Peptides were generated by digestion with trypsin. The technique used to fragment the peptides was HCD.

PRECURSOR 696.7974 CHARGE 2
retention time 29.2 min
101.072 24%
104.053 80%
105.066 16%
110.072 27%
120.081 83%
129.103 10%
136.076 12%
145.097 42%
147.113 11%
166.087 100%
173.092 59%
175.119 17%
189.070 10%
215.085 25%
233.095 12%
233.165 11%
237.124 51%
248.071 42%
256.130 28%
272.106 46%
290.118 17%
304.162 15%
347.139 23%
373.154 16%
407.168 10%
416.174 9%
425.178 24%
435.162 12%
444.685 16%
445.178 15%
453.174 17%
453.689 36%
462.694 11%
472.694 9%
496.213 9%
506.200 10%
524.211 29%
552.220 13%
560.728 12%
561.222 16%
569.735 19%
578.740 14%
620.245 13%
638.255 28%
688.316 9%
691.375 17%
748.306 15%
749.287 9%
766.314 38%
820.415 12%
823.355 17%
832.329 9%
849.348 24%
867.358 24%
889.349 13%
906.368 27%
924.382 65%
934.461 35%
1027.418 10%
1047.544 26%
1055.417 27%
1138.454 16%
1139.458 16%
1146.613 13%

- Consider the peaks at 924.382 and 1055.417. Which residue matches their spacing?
  A gap of 131.035 fits methionine (M), residue mass 131.040.

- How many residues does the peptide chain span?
  The peptide is 13 residues long.

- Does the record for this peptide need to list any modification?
  No modifications to list.

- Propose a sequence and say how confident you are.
  EADHANQTGMTAF (firm)

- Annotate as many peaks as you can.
  y1 166.087, y2 237.124, b4 453.174, b5 524.211, b6 638.255, b7 766.314, b8 867.358, b9 924.382, b9(2+) 462.694, b10 1055.417, b11(2+) 578.740, b4-H2O 435.162, b5-H2O 506.200, b6-H2O 620.245, b7-H2O 748.306, b7-NH3 749.287, b8-H2O 849.348, b8-H2O(2+) 425.178, b9-H2O 906.368, b9-H2O(2+) 453.689, b11-H2O 1138.454, b11-H2O(2+) 569.735, a2 173.092, a5 496.213, internal-GM 189.070, internal-MT-H2O 215.085, internal-MT 233.095, internal-TGM-H2O 272.106, internal-TGM 290.118, imm. Q 101.072, imm. M 104.053, imm. H 110.072, imm. F 120.081, b11-H2O+i 1139.458

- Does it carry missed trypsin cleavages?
  No, none.

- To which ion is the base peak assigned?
  Peak m/z 166.087 -> y1: the last residue (F), charge 1+.

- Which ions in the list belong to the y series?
  y1 and y2.